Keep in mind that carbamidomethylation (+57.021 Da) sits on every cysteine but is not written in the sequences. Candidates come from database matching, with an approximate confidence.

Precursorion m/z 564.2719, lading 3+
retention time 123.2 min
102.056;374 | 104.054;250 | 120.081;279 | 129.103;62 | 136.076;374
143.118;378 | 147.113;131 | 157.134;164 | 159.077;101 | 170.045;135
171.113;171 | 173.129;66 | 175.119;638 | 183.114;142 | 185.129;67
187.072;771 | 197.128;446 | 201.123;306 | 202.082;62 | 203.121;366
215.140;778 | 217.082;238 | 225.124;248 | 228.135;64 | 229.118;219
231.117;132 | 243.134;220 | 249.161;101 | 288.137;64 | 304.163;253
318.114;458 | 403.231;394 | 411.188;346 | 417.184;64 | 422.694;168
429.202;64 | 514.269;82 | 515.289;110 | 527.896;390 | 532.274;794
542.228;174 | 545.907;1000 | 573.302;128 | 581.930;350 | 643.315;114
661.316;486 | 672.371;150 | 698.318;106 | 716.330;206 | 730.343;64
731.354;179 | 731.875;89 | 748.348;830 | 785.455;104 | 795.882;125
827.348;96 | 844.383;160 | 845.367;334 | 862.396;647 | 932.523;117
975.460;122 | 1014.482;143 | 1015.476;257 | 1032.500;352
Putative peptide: EIGEMVGLNSEEVER 0.99
Modified residues: none
Error: +3.5 ppm
Matched intensity: 70%
Protein match: Unconventional myosin-Ia (MYO1A, Q9UBC5)
Protein's organism: Homo sapiens
Observed mass: 1689.794 Da
Residues whose order the peaks leave open: E1-I2, G3-E4, M5-V6
Annotation:
mz,ion
102.056,a1
104.054,imm(M)
143.118,int. IG-CO
159.077,int. GE-CO
171.113,int. IG
175.119,y1
187.072,int. GE
201.123,int. EV-CO
202.082,int. NS
203.121,int. MV-CO
215.140,a2
217.082,int. SE
225.124,b2-H2O
228.135,int. LN
229.118,int. EV
231.117,int. MV
243.134,b2
288.137,int. MVG
304.163,y2
318.114,int. GEM
403.231,y3
411.188,b4-H2O
417.184,int. GEMV
422.694,y7-H2O(2+)
429.202,b4
532.274,y4
542.228,b5-H2O
661.316,y5
698.318,b7-H2O
716.330,b7
730.343,y6-H2O
748.348,y6
844.383,y7-H2O
845.367,y7-NH3
862.396,y7
1014.482,y9-H2O
1015.476,y9-NH3
1032.500,y9

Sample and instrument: Organism: Homo sapiens. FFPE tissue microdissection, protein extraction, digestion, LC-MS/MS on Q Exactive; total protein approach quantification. The proteins were cleaved with trypsin. Acquired with HCD fragmentation.